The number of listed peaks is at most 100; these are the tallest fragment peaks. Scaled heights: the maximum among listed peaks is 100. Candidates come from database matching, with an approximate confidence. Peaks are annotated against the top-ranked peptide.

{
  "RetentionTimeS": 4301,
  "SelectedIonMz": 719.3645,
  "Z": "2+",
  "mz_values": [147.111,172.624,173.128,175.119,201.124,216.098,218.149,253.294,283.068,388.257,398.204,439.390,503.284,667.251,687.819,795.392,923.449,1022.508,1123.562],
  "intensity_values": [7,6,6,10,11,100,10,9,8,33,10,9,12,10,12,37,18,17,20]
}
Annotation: {"216.098": "b2", "795.392": "y7", "388.257": "y4", "1123.562": "y10", "923.449": "y8", "1022.508": "y9", "503.284": "y5", "201.124": "y2-NH3", "398.204": "y7 2+", "218.149": "y2", "147.111": "y1"}
Top hit: SQVTVQYEN[Deamidated]GIAK
Match confidence: 99%
Could also be: nothing close
Modified residues: deamidation on N9 | Chemical formula: C62H100N16O23 | Calculated monoisotopic mass: 1436.7147 Da | Error: -0.2 ppm | Matched intensity: 80% | Bond coverage: 9 of 12 | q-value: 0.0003 | Protein: S-adenosylmethionine synthase (metK, Q6MPK2) | Location: 167-179 | Taxon: Bdellovibrio bacteriovorus | Precursor neutral mass: 1436.714 Da

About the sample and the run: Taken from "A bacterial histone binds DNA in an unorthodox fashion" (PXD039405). The study tests whether the histone-fold protein Bd0055 is an abundant chromatin component in the predatory bacterium Bdellovibrio bacteriovorus. Label-free proteomics was done on whole cell extracts of attack-phase cells and on sucrose-gradient fractions (soluble top fraction versus nucleoid fraction) to measure protein abundance and nucleoid enrichment. This deposit holds whole cell extract runs and top-fraction runs, each in duplicate. The sample: organism: Bdellovibrio bacteriovorus; material: cells; extract: whole cell extract; method: Q Exactive, HCD, 120 min gradient. Digestion of the proteins employed trypsin. Precursors were fragmented using HCD.